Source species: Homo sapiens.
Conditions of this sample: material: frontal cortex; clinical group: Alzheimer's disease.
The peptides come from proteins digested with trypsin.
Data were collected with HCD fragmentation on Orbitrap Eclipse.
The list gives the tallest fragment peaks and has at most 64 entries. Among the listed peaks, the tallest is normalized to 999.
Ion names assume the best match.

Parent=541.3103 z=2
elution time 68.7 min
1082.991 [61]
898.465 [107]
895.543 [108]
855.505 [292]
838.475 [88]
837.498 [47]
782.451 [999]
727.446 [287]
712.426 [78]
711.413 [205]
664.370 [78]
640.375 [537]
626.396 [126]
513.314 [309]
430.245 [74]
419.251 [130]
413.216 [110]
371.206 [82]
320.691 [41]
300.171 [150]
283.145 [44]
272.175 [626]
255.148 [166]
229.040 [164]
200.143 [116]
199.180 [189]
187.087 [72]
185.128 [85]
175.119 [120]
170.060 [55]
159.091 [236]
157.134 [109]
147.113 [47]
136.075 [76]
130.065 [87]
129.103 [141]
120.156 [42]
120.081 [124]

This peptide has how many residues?
10 residues.

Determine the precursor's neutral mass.
1080.606 Da, the result of (m/z minus 1.00728) times 2.

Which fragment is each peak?
ion	m/z
y1 +R	175.12
y4 +PGT	430.25
y6 +PL	640.38
y6^2	320.69
y7 +A	711.41
y8 +A	782.45
y9 +I	895.54
b2 +WI	300.17
b3 +A	371.21
y4-NH3	413.22
a2	272.18
internal IA-CO	157.13
internal IA	185.13
imm. W	159.09

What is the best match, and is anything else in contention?
WIAAPLPGTR
Probability correct: 99%
Other possibilities: none

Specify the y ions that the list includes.
y1, y4, y6, y7, y8 and y9.

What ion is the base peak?
It is y8 at m/z 782.451: the last 8 residues (AAPLPGTR), charge 1+.

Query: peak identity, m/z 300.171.
The peak at m/z 300.171 is the ion b2, which here means the first 2 residues (WI), charge 1+.

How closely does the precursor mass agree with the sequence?
With a calculated m/z of 541.3113, the error comes to -1.8 ppm.